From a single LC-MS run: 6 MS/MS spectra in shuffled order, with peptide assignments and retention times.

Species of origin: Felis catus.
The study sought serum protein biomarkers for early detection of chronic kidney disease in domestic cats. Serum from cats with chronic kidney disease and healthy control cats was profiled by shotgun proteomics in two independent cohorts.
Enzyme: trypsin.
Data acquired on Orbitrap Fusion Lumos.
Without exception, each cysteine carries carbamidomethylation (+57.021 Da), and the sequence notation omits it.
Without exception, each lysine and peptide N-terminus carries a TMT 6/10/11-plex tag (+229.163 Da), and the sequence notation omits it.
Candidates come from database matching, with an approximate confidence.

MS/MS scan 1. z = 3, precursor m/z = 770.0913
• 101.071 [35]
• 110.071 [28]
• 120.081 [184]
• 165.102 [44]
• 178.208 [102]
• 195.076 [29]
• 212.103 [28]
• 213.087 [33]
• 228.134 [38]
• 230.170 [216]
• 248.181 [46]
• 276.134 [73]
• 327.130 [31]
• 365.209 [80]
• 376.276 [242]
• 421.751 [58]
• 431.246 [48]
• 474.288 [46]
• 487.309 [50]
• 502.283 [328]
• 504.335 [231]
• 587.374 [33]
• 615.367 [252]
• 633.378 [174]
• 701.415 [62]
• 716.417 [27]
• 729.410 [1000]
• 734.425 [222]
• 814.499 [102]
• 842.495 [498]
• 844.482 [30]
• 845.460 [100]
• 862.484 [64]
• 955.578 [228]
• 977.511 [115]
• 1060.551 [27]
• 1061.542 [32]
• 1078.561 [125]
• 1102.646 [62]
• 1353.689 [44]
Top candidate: SNALNIIFQTDQTEQK (99%)
Peak annotations: 729.410 b5 | 842.495 b6 | 502.283 b3 | 615.367 b4 | 376.276 y1 | 504.335 y2 | 955.578 b7 | 734.425 y4 | 230.170 cleaved tag | 120.081 imm F | 633.378 y3 | 1078.561 y7 | 977.511 y6 | 814.499 a6 | 845.460 y5-NH3 | 276.134 int. FQ | 862.484 y5 | 701.415 a5 | 1102.646 b8 | 487.309 y2-NH3 | 431.246 b2 | 474.288 a3 | 1353.689 y9 | 228.134 int. LN | 101.071 imm Q | 587.374 a4 | 1061.542 y7-NH3 | 844.482 y5-H2O | 1060.551 y7-H2O | 716.417 y4-H2O
Elution time: 119.7 minutes

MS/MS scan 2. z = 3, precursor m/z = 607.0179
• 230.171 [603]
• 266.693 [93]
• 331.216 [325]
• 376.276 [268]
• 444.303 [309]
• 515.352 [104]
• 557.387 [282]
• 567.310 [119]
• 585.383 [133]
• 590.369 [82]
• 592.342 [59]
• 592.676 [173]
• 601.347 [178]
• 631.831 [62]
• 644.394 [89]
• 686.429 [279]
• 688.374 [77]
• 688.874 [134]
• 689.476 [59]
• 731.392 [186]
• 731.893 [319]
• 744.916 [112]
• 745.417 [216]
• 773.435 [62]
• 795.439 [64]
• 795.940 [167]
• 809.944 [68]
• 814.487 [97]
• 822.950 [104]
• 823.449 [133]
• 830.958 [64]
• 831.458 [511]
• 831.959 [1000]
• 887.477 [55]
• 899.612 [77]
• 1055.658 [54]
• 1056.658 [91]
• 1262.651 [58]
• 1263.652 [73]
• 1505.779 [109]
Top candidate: TLIEQTNEERK (99%)
Peak annotations: 230.171 cleaved tag | 331.216 b1 | 444.303 b2 | 557.387 b3 | 686.429 b4 | 376.276 y1 | 601.347 prec-NH3^3+ | 567.310 y7^2+ | 744.916 y10^2+ | 515.352 y2-NH3 | 814.487 b5 | 266.693 y2^2+ | 644.394 y3-NH3 | 688.374 y9^2+ | 1263.652 y8 isotope | 773.435 y4-NH3 | 631.831 y8^2+ | 1262.651 y8 | 887.477 y5-NH3
Elution time: 31.9 minutes

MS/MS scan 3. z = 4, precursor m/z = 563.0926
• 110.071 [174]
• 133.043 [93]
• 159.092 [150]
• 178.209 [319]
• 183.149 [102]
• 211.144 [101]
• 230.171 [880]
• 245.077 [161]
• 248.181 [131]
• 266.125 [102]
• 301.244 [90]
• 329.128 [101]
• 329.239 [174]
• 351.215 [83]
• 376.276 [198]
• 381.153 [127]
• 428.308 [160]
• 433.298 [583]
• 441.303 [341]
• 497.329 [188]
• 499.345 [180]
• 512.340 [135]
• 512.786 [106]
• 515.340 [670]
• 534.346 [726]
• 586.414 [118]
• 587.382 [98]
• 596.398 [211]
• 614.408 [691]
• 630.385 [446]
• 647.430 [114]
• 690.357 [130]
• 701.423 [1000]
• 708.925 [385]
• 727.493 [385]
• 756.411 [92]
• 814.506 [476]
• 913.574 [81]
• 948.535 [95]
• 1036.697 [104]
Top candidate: VVSVLPIVHQDWLTGK (99%)
Peak annotations: 230.171 cleaved tag | 534.346 y3 | 614.408 b4 | 515.340 b3 | 433.298 y2 | 708.925 b11^2+ | 727.493 b5 | 596.398 b4-H2O | 376.276 y1 | 497.329 b3-H2O | 110.071 imm H | 329.239 b1 | 428.308 b2 | 159.092 imm W | 690.357 int. PIVHQD | 381.153 int. HQD | 586.414 a4 | 647.430 y4 | 1036.697 b8 | 266.125 int. HQ | 183.149 int. LP-CO | 211.144 int. LP | 587.382 b9^2+ | 948.535 y6 | 301.244 a1
Elution time: 134.5 minutes

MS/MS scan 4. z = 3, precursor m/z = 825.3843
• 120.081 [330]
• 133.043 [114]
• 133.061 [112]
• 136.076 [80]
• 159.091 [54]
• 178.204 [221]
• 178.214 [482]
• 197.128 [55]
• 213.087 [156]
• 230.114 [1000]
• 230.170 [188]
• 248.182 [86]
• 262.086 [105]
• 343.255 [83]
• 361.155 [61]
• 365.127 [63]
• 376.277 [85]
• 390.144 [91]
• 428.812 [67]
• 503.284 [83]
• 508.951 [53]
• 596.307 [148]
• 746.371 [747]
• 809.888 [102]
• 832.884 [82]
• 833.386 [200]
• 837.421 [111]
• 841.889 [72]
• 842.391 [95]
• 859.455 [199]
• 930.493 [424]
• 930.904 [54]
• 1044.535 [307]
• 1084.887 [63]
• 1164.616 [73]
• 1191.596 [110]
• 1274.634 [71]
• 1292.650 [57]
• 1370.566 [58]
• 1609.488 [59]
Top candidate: LCQDLANFTENM(+15.99)VVFGCPN (99%)
Peak annotations: 230.114 y2 | 746.371 b4 | 930.493 b6 | 120.081 imm F | 1044.535 b7 | 859.455 b5 | 230.170 cleaved tag | 213.087 y2-NH3 | 133.043 imm C(cam) | 133.061 y1 | 1191.596 b8 | 262.086 int. NM(+15.99) | 390.144 y3 | 503.284 b2 | 343.255 b1 | 1274.634 b9-H2O | 365.127 int. FGC | 361.155 int. NM(+15.99)V | 1292.650 b9
Elution time: 159.0 minutes

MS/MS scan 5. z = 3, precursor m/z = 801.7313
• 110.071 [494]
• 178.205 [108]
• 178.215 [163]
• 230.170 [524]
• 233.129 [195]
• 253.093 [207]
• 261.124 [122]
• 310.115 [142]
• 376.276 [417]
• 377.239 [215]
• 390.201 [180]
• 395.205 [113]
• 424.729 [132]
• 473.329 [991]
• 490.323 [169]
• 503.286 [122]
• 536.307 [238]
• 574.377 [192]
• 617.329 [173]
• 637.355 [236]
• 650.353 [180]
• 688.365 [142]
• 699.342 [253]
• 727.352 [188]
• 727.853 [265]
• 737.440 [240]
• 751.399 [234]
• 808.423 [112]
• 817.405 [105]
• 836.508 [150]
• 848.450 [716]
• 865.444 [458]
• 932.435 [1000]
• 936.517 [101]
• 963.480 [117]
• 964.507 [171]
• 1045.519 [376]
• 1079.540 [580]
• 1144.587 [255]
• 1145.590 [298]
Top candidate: FLCTGGVDPYTDPNTCK (99%)
Peak annotations: 848.450 y5 | 1079.540 b8 | 230.170 cleaved tag | 865.444 b6 | 376.276 y1 | 536.307 y2 | 637.355 y3 | 751.399 b4 | 377.239 b1 | 650.353 b3 | 964.507 b7 | 490.323 b2 | 424.729 y5^2+ | 963.480 y6 | 808.423 b5 | 936.517 a7
Elution time: 108.4 minutes

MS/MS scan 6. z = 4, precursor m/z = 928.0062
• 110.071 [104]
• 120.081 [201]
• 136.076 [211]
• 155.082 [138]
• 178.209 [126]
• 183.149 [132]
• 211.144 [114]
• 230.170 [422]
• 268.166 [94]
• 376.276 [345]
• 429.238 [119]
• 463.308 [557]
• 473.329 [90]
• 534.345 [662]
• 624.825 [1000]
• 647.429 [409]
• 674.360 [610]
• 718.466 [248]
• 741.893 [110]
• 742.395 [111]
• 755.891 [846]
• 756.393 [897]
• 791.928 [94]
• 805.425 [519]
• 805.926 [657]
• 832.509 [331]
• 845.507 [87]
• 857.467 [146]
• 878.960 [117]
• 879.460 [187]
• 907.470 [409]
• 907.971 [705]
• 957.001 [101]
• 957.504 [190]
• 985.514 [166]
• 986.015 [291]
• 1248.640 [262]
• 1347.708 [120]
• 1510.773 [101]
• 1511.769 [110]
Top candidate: NLREDYLDVYVFGVGPLVNQENINALASK (99%)
Peak annotations: 624.825 b8^2+ | 756.393 b10^2+ isotope | 755.891 b10^2+ | 907.971 b13^2+ isotope | 534.345 y3 | 805.926 b11^2+ isotope | 674.360 b9^2+ | 463.308 y2 | 805.425 b11^2+ | 230.170 cleaved tag | 647.429 y4 | 907.470 b13^2+ | 376.276 y1 | 832.509 y6 | 986.015 b15^2+ isotope | 1248.640 b8 | 718.466 y5 | 136.076 imm Y | 120.081 imm F | 957.504 b14^2+ isotope | 879.460 b12^2+ isotope | 985.514 b15^2+ | 857.467 b5 | 155.082 int. GP | 183.149 int. PL-CO | 1347.708 b9 | 429.238 b5^2+ | 878.960 b12^2+ | 211.144 int. PL | 1511.769 b10 isotope | 957.001 b14^2+ | 1510.773 b10 | 268.166 int. GPL
Elution time: 147.3 minutes